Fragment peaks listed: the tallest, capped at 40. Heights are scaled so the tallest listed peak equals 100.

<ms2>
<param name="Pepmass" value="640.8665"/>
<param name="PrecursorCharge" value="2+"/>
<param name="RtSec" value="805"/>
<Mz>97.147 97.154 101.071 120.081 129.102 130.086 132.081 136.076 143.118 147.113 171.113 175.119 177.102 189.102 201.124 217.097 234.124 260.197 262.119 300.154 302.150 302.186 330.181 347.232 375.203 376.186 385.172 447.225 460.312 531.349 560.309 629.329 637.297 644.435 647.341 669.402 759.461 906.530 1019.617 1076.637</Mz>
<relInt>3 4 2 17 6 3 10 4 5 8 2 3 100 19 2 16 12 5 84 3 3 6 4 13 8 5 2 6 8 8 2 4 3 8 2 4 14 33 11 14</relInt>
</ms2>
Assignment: [Carbamidomethyl]-FGIFDLALSLK [0.85]; alternatively another sequence or form [0.15]
Modifications: carbamidomethylation on the N-terminus | Formula: C62H97N13O16 | Mass error: +0.6 ppm | Explained intensity: 81% | Backbone bonds with an ion: 10 of 10 | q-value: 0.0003 | Source protein: Apolipophorins (Q9U943) | Residues whose order the peaks leave open: none
Peaks accounted for: {"imm. F": 120.081, "y1-18": 129.102, "y1-17": 130.086, "internal-GI-28": 143.118, "y1": 147.113, "internal-GI": 171.113, "a1": 177.102, "internal-LS": 201.124, "a2": 234.124, "y2": 260.197, "b2": 262.119, "internal-DLA": 300.154, "y3": 347.232, "b3": 375.203, "internal-IFD": 376.186, "internal-FDLA": 447.225, "y4": 460.312, "y5": 531.349, "b5": 637.297, "y6": 644.435, "y7": 759.461, "y8": 906.530, "y9": 1019.617, "y10": 1076.637}

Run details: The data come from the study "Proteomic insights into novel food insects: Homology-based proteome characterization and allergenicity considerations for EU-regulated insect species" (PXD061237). The proteins were cleaved with trypsin. Acquired on Q Exactive HF.